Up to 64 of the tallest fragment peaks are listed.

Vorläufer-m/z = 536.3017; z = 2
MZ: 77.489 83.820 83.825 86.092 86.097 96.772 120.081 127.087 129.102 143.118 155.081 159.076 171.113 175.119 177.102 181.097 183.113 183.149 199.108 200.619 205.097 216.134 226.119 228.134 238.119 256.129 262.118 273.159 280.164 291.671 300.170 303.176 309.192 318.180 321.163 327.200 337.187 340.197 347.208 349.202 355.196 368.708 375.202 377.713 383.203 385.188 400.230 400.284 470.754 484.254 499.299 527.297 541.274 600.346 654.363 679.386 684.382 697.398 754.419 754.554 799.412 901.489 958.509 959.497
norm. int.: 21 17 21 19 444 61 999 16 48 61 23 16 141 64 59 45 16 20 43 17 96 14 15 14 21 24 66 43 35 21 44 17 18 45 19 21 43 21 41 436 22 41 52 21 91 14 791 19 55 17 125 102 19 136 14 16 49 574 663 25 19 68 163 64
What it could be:
* IGFGPTVPGAR	50%
* LGFGPTVPGAR	50%
Measured neutral mass: 1070.589 Da
Annotated peaks, taking the likeliest candidate:
* 175.119 = y1
* 303.176 = y3
* 400.230 = y4
* 499.299 = y5
* 600.346 = y6
* 697.398 = y7
* 349.202 = y7^2
* 754.419 = y8
* 377.713 = y8^2
* 901.489 = y9
* 958.509 = y10
* 171.113 = b2
* 318.180 = b3
* 375.202 = b4
* 383.203 = y4-NH3
* 291.671 = y6-H2O^2
* 679.386 = y7-H2O
* 340.197 = y7-H2O^2
* 368.708 = y8-H2O^2
* 470.754 = y10-H2O^2
* 300.170 = b3-H2O
* 654.363 = b7-H2O
* 143.118 = a2
* 347.208 = a4
* 527.297 = precursor-H2O^2
* 127.087 = int GP-CO
* 155.081 = int GP
* 177.102 = int GF-CO
* 181.097 = int PT-H2O
* 199.108 = int PT
* 205.097 = int GF
* 226.119 = int PGA
* 238.119 = int GPT-H2O
* 256.129 = int GPT
* 262.118 = int GFG
* 355.196 = int GPTV
* 86.097 = immonium L/I
* 120.081 = immonium F

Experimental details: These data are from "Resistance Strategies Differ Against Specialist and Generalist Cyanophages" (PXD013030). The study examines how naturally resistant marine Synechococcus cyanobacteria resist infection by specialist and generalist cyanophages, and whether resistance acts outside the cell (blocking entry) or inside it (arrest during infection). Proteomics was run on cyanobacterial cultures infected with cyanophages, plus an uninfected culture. The sample: organism: Synechococcus; treatment: cyanophage infection. The protease here was trypsin. Instrument and fragmentation method: Q Exactive, HCD.